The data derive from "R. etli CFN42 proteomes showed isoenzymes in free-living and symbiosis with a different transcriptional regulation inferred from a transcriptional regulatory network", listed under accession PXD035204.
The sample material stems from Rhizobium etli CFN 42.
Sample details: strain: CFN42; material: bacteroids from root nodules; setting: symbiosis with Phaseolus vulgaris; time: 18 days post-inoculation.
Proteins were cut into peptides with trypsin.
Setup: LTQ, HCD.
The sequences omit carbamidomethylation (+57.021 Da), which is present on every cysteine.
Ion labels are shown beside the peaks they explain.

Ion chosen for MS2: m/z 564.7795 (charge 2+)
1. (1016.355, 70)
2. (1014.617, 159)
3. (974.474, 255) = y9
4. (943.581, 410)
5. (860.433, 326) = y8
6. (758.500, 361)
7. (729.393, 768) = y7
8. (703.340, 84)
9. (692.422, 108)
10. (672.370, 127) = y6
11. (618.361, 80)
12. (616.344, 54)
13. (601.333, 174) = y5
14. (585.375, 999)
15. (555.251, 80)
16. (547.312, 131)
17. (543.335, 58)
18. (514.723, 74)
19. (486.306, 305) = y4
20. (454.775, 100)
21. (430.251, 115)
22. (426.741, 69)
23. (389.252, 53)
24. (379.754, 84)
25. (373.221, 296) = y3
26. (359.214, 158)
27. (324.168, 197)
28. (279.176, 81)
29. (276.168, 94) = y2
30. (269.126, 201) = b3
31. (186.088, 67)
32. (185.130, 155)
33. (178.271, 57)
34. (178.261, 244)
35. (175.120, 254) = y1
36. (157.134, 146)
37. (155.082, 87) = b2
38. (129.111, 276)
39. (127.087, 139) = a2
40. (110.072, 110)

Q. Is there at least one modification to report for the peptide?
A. Negative.

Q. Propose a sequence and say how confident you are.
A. GPNMGADIPTR
Confidence in the match: 99%

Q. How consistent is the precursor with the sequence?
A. By calculation the m/z is 564.7769, which means an error of +4.5 ppm.

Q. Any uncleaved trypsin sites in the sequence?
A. None present.